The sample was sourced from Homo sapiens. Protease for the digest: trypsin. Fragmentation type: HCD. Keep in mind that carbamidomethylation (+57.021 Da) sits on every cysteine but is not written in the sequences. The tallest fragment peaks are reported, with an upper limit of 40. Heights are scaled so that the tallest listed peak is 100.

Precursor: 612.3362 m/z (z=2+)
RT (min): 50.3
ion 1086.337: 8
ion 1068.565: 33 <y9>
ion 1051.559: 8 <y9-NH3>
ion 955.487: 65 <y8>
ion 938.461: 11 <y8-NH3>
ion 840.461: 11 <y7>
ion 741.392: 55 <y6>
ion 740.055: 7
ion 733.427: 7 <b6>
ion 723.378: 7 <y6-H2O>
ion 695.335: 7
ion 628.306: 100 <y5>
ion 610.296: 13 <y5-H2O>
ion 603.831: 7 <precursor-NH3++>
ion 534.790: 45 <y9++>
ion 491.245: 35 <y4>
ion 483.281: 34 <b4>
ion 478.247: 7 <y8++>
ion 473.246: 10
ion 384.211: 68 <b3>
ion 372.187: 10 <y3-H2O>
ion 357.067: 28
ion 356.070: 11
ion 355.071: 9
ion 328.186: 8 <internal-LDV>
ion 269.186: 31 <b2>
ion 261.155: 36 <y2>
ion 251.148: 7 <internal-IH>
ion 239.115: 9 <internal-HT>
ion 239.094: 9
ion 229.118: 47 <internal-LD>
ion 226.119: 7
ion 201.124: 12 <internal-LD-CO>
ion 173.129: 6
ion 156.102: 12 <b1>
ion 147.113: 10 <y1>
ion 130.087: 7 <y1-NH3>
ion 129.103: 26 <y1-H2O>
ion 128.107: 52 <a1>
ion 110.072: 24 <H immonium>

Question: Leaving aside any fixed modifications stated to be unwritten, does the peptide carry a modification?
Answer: Yes, the following: acetylation on the N-terminus.

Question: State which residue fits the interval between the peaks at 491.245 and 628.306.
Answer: Delta = 137.061; match: histidine (H) (residue mass 137.059).

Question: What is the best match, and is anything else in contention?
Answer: [Acetyl]-LLDVIHTENK
Confidence: 0.99